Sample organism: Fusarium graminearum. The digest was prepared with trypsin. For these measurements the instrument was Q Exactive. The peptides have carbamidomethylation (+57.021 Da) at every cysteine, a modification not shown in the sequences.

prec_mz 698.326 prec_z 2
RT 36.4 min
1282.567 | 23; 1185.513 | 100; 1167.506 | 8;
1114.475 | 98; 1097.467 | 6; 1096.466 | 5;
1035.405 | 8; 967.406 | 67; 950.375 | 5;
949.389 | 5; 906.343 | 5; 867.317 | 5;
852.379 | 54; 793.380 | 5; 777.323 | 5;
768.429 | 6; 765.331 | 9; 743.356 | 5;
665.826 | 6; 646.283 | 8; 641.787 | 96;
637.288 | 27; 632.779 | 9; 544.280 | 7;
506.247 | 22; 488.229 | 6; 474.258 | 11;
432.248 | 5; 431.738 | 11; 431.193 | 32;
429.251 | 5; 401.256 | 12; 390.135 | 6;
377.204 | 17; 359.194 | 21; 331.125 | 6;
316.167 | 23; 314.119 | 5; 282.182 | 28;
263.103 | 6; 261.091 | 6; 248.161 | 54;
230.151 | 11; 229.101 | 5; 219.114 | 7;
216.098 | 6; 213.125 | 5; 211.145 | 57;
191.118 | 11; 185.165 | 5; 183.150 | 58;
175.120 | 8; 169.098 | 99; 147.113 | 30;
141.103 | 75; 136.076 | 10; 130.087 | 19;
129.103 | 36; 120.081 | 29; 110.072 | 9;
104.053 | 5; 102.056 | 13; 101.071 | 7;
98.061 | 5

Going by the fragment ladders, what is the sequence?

In neutral form, the 2+ precursor at m/z 698.326 has a mass of 1394.637 Da.

In the y series, reading runs from the C-terminus and begins at water plus a proton (19.018):
y1 147.113: +128.095 = K
y2 248.161: +101.048 = T
y3 377.204: +129.043 = E
y4 506.247: +129.043 = E
y5 637.288: +131.041 = M
y7 852.379: +215.091 = maybe N + T, or Q + S; order not shown
y8 967.406: +115.027 = D
y9 1114.475: +147.069 = F
y10 1185.513: +71.038 = A
y11 1282.567: +97.054 = P
Step from the last y ion to MH+: 113.08 = L/I

The b ladder begins at 1.007 (a proton) and is read from the N-terminus:
b2 211.145: +210.138 = maybe L/I + P; order not shown
b3 282.182: +71.037 = A
b4 429.251: +147.069 = F
b5 544.280: +115.029 = D

From these steps alone: LPAFD{215.091}MEETK. Mass does not tell L from I, so L stands for either.

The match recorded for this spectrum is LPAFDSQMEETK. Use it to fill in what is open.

215.091 Da is SQ, whose residues add up to 215.091.
Peptide mass: 1394.639 Da (calculated).

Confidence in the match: 99%
What each peak is: 147.11 [y1], 248.16 [y2], 377.20 [y3], 506.25 [y4], 637.29 [y5], 852.38 [y7], 967.41 [y8], 1114.48 [y9], 1185.51 [y10], 1282.57 [y11], 641.79 [y11^2], 211.15 [b2], 282.18 [b3], 429.25 [b4], 544.28 [b5], 129.10 [y1-H2O], 130.09 [y1-NH3], 230.15 [y2-H2O], 359.19 [y3-H2O], 949.39 [y8-H2O], 950.38 [y8-NH3], 1096.47 [y9-H2O], 1167.51 [y10-H2O], 632.78 [y11-H2O^2], 183.15 [a2], 401.26 [a4], 141.10 [int. PA-CO], 169.10 [int. PA], 191.12 [int. AF-CO], 216.10 [int. SQ], 219.11 [int. AF], 261.09 [int. ME], 263.10 [int. FD], 316.17 [int. PAF], 331.13 [int. DSQ], 390.14 [int. MEE], 431.19 [int. PAFD], 646.28 [int. PAFDSQ], 101.07 [Q immonium], 102.06 [E immonium], 104.05 [M immonium], 120.08 [F immonium], 1097.47 [y9-H2O isotope]